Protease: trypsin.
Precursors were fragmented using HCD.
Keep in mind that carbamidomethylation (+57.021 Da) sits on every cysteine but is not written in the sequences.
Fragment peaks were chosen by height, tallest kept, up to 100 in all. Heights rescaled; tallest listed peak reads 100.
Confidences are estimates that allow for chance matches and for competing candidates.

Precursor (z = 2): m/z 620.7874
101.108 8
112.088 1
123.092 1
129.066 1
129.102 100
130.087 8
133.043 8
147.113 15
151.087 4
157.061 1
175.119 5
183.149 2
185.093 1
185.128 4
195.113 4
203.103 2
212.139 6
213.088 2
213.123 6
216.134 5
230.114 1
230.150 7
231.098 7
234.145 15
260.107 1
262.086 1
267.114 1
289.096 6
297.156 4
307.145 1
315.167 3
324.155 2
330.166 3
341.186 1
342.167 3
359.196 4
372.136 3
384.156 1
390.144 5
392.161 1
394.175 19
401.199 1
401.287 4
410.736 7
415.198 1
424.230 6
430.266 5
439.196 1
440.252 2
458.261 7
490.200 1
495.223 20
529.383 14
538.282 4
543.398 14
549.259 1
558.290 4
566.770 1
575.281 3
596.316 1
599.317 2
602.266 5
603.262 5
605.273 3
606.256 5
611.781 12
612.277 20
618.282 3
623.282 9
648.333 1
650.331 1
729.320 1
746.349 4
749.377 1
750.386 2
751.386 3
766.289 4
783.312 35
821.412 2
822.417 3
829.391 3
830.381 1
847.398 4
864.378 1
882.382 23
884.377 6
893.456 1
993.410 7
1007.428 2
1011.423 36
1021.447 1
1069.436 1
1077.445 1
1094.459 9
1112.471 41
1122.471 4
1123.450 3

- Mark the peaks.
  147.11 y1 +K, 234.15 y2 +S, 394.18 y3 +C, 495.22 y4 +T, 623.28 y5 +Q, 783.31 y6 +C, 392.16 y6++, 882.38 y7 +V, 1011.42 y8 +E, 1112.47 y9 +T, 230.15 b2 +KT, 359.20 b3 +E, 458.26 b4 +V, 746.35 b6 +CQ, 847.40 b7 +T, 1007.43 b8 +C, 1094.46 b9 +S, 129.10 y1-H2O, 130.09 y1-NH3, 216.13 y2-H2O, 605.27 y5-H2O, 606.26 y5-NH3, 766.29 y6-NH3, 993.41 y8-H2O, 212.14 b2-H2O, 213.12 b2-NH3, 341.19 b3-H2O, 342.17 b3-NH3, 440.25 b4-H2O, 729.32 b6-NH3, 829.39 b7-H2O, 415.20 b7-H2O++, 101.11 a1, 430.27 a4, 611.78 parent-H2O++, 612.28 parent-NH3++, 203.10 int TE-CO, 213.09 int TE-H2O, 230.11 int QT, 231.10 int TE, 260.11 int VC, 262.09 int TC, 289.10 int CQ, 330.17 int TEV, 372.14 int CQT-H2O, 390.14 int CQT, 490.20 int TEVC, 133.04 imm. C(cam)

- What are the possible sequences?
  KTEVCQTCSK
Probability: 0.99